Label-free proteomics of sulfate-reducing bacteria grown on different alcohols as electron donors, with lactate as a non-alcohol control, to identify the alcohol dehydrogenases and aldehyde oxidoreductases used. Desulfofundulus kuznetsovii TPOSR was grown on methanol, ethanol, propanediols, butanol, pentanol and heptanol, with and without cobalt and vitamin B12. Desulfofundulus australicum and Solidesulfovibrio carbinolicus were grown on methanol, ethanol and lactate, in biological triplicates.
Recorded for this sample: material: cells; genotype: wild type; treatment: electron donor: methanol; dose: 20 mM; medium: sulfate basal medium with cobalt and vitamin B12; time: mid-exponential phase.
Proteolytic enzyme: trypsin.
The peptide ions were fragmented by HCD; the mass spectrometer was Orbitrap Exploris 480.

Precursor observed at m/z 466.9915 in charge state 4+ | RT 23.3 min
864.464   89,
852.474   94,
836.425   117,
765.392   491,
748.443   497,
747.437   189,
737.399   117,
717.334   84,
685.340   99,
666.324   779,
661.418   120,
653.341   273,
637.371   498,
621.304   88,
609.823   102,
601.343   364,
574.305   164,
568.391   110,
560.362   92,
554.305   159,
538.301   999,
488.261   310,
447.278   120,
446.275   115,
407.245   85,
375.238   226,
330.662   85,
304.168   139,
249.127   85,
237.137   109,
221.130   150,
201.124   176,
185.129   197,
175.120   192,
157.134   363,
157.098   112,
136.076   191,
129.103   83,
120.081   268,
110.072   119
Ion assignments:
ion	m/z
y1 +R	175.120
y7	852.474
y10^2+ +SAH	574.305
y11^2+ +A	609.823
y12^2+ +S	653.341
a2	157.098
a3	304.168
imm(H)	110.072
imm(F)	120.081
Peptide: SPFDISASAHAHQELVR (0.90)
Chemical formula: C81H125N25O26
Share of listed intensity explained: 17%
Probable co-eluting peptide: HVGLSGDVVYTVR [z=3] - b2 237.137, y3 375.238, b4 407.245, y4 538.301, y5 637.371, b7 666.324, b8 765.392, b9 864.464